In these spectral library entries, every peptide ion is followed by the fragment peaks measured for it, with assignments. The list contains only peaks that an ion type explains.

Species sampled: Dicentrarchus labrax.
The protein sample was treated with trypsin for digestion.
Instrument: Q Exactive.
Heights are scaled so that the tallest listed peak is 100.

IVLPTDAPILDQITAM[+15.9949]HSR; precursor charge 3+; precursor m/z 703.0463
158.09 11% [y1-NH3]
175.12 20% [y1]
185.16 96% [a2]
213.16 100% [b2]
262.15 7% [y2]
284.12 4% [DAP internal]
288.12 5% [TDA internal]
296.12 12% [PTD-H2O internal]
314.13 44% [PTD internal]
324.23 5% [PIL internal]
326.24 9% [b3]
357.18 17% [LDQ internal]
385.17 36% [PTDA internal]
399.21 9% [y3]
427.22 7% [LPTD internal]
439.25 11% [PILD internal]
470.26 5% [ILDQ internal]
482.22 5% [PTDAP internal]
546.24 9% [y4]
553.28 8% [y5-CH4SO]
567.31 6% [PILDQ internal]
595.31 16% [PTDAPI internal]
617.28 9% [y5]
654.33 18% [y6-CH4SO]
667.37 5% [y12-CH4SO 2+]
680.40 6% [PILDQI internal]
699.36 16% [y12 2+]
718.33 37% [y6]
767.41 7% [y7-CH4SO]
792.39 6% [y14 2+]
831.41 15% [y7]
859.45 5% [y16-CH4SO 2+]
891.45 7% [y16 2+]
895.47 12% [y8-CH4SO]
942.44 7% [y8-NH3]
959.47 20% [y8]
1010.50 19% [y9-CH4SO]
1074.50 16% [y9]
1123.59 15% [y10-CH4SO]
1187.58 15% [y10]
1236.68 6% [y11-CH4SO]
1333.73 24% [y12-CH4SO]
1397.73 27% [y12]
1404.76 5% [y13-CH4SO]
Match probability: 0.99

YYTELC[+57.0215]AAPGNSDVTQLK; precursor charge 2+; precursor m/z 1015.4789
147.11 3% [y1]
155.08 1% [PG internal]
203.10 2% [TE-CO internal]
213.09 2% [TE-H2O internal]
230.11 3% [TQ internal]
231.10 8% [TE internal]
237.12 2% [YT-CO internal]
247.11 3% [YT-H2O internal]
260.20 2% [y2]
265.12 4% [YT internal]
269.12 3% [PGN internal]
274.12 2% [LC[+57.0215] internal]
299.14 14% [a2]
303.11 5% [C[+57.0215]AA internal]
327.13 11% [b2]
344.18 9% [TEL internal]
356.16 3% [PGNS internal]
370.25 2% [y3-H2O]
376.15 5% [YTE-H2O internal]
388.26 2% [y3]
394.16 4% [YTE internal]
410.17 6% [b3-H2O]
428.18 6% [b3]
471.18 10% [PGNSD internal]
489.30 12% [y4]
507.24 3% [YTEL internal]
539.21 6% [b4-H2O]
557.23 6% [b4]
570.25 3% [PGNSDV internal]
588.37 11% [y5]
642.31 3% [a5]
652.30 3% [b5-H2O]
670.31 3% [b5]
703.40 2% [y6]
790.43 4% [y7]
904.47 3% [y8]
961.49 6% [y9]
972.42 2% [b8]
1040.54 2% [y10-H2O]
1041.53 6% [y10-NH3]
1058.55 100% [y10]
1111.58 3% [y11-H2O]
1129.59 20% [y11]
1200.62 17% [y12]
1342.64 3% [y13-H2O]
1343.63 3% [y13-NH3]
1360.65 20% [y13]
1473.73 5% [y14]
Match probability: 0.99

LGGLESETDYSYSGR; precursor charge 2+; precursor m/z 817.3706
136.08 12% [imm Y]
143.12 27% [a2]
158.09 4% [y1-NH3]
171.11 34% [b2]
175.12 17% [y1]
199.07 7% [ES-H2O internal]
200.14 9% [a3]
217.08 8% [ES internal]
228.13 99% [b3]
232.14 5% [y2]
243.13 15% [LE internal]
300.16 8% [GLE internal]
302.15 5% [y3-NH3]
313.22 52% [a4]
319.17 19% [y3]
341.22 10% [b4]
357.18 17% [GGLE internal]
442.27 11% [a5]
470.26 6% [b5]
482.24 11% [y4]
539.28 6% [b6-H2O]
569.27 36% [y5]
732.33 58% [y6]
847.36 34% [y7]
948.41 67% [y8]
1059.44 9% [y9-H2O]
1077.45 28% [y9]
1146.47 9% [y10-H2O]
1164.48 100% [y10]
1275.52 22% [y11-H2O]
1293.52 45% [y11]
1520.65 8% [y14]
Match probability: 0.99

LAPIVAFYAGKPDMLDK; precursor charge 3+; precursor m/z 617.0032
129.10 41% [y1-H2O]
130.09 10% [y1-NH3]
136.08 22% [imm Y]
141.10 3% [AP-CO internal]
143.12 5% [VA-CO internal]
147.11 14% [y1]
157.13 29% [a2]
169.10 4% [AP internal]
171.11 9% [VA internal]
183.15 100% [PI-CO internal]
185.13 15% [b2]
185.16 8% [IV-CO internal]
186.12 14% [GK internal]
191.12 6% [AF-CO internal]
211.14 51% [PI internal]
213.09 5% [PD internal]
213.16 6% [IV internal]
219.11 6% [AF internal]
235.11 2% [YA internal]
244.13 2% [y2-H2O]
257.16 4% [AGK internal]
262.14 16% [y2]
282.18 5% [b3]
283.14 8% [FY-CO internal]
284.20 5% [IVA internal]
310.21 23% [PIV internal]
311.14 6% [FY internal]
318.18 12% [VAF internal]
344.13 9% [PDM internal]
359.68 4% [y6 2+]
375.22 6% [y3]
381.25 15% [APIV internal]
382.18 10% [AFY internal]
420.22 2% [YAGK internal]
453.21 5% [AFYA internal]
457.21 4% [PDML internal]
481.24 3% [VAFY internal]
487.75 4% [y9 2+]
506.26 15% [y4]
528.32 9% [PIVAF internal]
555.63 6% [y15 3+]
569.28 8% [y10 2+]
572.24 10% [PDMLD internal]
621.29 3% [y5]
642.82 13% [y11 2+]
678.34 16% [y12 2+]
691.38 4% [PIVAFY internal]
700.33 4% [y6-H2O]
718.34 58% [y6]
727.87 27% [y13 2+]
784.41 6% [y14 2+]
784.92 7% [y14 2+ M+1]
832.94 3% [y15 2+]
846.44 5% [y7]
885.45 2% [y8-H2O]
903.46 27% [y8]
974.50 34% [y9]
1119.55 2% [y10-H2O]
1137.56 21% [y10]
1284.63 11% [y11]
1355.67 10% [y12]
1454.73 3% [y13]
Match probability: 0.99

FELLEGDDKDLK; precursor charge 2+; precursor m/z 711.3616
102.06 5% [imm E]
120.08 53% [imm F]
129.10 24% [y1-H2O]
130.09 8% [y1-NH3]
147.11 15% [y1]
199.18 12% [LL-CO internal]
215.14 4% [EL-CO internal]
225.12 1% [EL-H2O internal]
227.17 6% [LL internal]
242.19 2% [y2-H2O]
243.13 10% [EL internal]
244.13 4% [DK internal]
249.12 47% [a2]
260.20 22% [y2]
277.12 100% [b2]
356.22 2% [ELL internal]
359.16 2% [DDK internal]
372.19 2% [b3-H2O]
375.22 6% [y3]
390.20 33% [b3]
460.22 2% [y8 2+]
472.24 2% [DKDL internal]
475.29 3% [a4]
503.29 2% [b4]
503.32 10% [y4]
573.30 5% [y10 2+]
618.35 10% [y5]
628.82 2% [y11-H2O 2+]
637.82 2% [y11 2+]
733.37 3% [y6]
772.39 3% [y7-H2O]
790.39 29% [y7]
901.42 11% [y8-H2O]
919.44 34% [y8]
1014.50 3% [y9-H2O]
1032.52 27% [y9]
1145.61 10% [y10]
1162.53 9% [b10]
Match probability: 0.99

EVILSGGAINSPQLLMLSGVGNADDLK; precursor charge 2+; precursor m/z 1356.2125
201.12 35% [a2]
226.12 35% [PQ internal]
229.12 70% [b2]
260.20 22% [y2]
273.12 17% [SGGA internal]
315.17 17% [INS internal]
324.19 39% [b3-H2O]
342.20 72% [b3]
386.20 21% [AINS internal]
452.29 20% [PQLL internal]
455.29 20% [b4]
490.25 16% [y4]
638.35 25% [b7-H2O]
675.33 22% [y6]
709.39 19% [b8-H2O]
727.40 69% [b8]
732.35 100% [y7]
840.49 19% [b9]
888.44 56% [y9]
975.47 51% [y10]
1088.56 67% [y11]
1219.60 65% [y12]
1332.68 50% [y13]
1445.77 22% [y14]
1670.87 89% [y16]
1757.90 24% [y17]
1758.91 31% [y17 M+1]
1854.93 20% [y18-NH3]
1871.95 42% [y18]
2257.14 21% [y23]
Match probability: 0.99